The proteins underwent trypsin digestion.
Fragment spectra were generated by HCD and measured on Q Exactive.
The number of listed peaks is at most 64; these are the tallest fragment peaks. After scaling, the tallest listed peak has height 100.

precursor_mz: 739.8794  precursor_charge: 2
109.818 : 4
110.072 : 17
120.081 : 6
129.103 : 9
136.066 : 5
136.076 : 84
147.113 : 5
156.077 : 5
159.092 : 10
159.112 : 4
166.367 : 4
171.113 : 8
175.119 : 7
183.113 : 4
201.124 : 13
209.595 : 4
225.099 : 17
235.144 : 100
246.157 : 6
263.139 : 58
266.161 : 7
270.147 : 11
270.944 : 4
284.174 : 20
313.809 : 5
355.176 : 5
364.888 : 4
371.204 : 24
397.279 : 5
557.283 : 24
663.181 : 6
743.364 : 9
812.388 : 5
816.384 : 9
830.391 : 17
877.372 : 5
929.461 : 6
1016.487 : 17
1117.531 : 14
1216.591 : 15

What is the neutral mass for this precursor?
First m/z − 1.00728, then × 2: 1477.744 Da.

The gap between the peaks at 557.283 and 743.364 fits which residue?
The distance between the peaks is 186.081, which fits the residue mass of tryptophan (W), 186.079.

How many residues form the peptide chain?
Its length is 12 residues.

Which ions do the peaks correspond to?
immonium H at 110.072, y1-18 at 129.103, immonium Y at 136.076, y1 at 147.113, immonium W at 159.092, int VT-18 at 183.113, int VT at 201.124, int SH at 225.099, a2 at 235.144, b2 at 263.139, y2-18 at 266.161, y2 at 284.174, y3 at 371.204, y4 at 557.283, y5 at 743.364, y6-18 at 812.388, y6 at 830.391, y7 at 929.461, y8 at 1016.487, y9 at 1117.531, y10 at 1216.591

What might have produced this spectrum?
YVVTSVSWWSHK
Estimated probability: 99%

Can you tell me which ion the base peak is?
Ion: a2. m/z: 235.144. Corresponds to the first 2 residues (YV), charge 1+, minus CO.

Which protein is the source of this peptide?
Eukaryotic translation initiation factor 3 subunit B (EIF3B, P55884), residues 665 to 676.

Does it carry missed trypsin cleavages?
Missed sites: 0.